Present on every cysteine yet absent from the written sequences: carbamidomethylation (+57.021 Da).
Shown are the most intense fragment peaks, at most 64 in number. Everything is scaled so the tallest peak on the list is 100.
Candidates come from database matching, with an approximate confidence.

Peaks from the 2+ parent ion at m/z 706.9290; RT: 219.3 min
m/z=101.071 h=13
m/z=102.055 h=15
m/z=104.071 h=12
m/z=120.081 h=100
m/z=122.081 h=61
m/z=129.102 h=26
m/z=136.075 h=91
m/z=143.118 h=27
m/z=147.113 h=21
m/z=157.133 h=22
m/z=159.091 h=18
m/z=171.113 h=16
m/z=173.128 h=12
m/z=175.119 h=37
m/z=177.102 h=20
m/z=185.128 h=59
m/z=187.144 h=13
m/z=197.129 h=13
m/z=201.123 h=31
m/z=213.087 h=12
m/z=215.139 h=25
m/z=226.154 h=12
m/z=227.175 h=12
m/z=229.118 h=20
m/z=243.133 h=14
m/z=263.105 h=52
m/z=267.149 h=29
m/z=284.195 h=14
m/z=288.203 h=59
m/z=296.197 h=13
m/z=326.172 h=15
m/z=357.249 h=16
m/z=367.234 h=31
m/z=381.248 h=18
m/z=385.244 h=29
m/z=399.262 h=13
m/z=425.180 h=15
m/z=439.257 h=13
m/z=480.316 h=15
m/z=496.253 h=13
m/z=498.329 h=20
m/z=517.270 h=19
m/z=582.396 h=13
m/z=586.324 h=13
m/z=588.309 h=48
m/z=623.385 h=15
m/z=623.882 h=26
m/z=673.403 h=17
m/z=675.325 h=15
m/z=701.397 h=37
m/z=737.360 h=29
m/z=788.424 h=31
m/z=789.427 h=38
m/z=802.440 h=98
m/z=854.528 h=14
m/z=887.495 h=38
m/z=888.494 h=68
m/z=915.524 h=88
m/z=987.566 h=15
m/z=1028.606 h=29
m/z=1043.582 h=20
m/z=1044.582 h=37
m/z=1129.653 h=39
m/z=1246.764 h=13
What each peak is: 175.119 y1; 288.203 y2; 517.270 y4; 588.309 y5; 701.397 y6; 802.440 y7; 915.524 y8; 1028.606 y9; 1129.653 y10; 185.128 b2; 284.195 b3; 385.244 b4; 498.329 b5; 367.234 b4-H2O; 480.316 b5-H2O; 157.133 a2; 357.249 a4; 399.262 internal LTIA
Suggested sequence: LAVTLLTIANDIR
Estimated probability: 99%
Molecular formula: C63H113N17O19
Calculated monoisotopic mass: 1411.8399 Da
Precursor error: +2.5 ppm
Share of listed intensity explained: 37%
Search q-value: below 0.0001
Measured neutral mass: 1411.843 Da
Residues the ladder does not order: L1-A2, N10-D11
Looks chimeric with: GFYGVVDALINSR, charge 2, m/z 705.87; its peaks: 425.180 b4; 788.424 y7; 887.495 y8; 1043.582 y10

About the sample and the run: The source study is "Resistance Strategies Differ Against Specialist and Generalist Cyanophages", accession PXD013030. Sample conditions: organism: Synechococcus; treatment: cyanophage infection. Protease for the digest: trypsin. Instrument used: Q Exactive. Fragmentation used: HCD.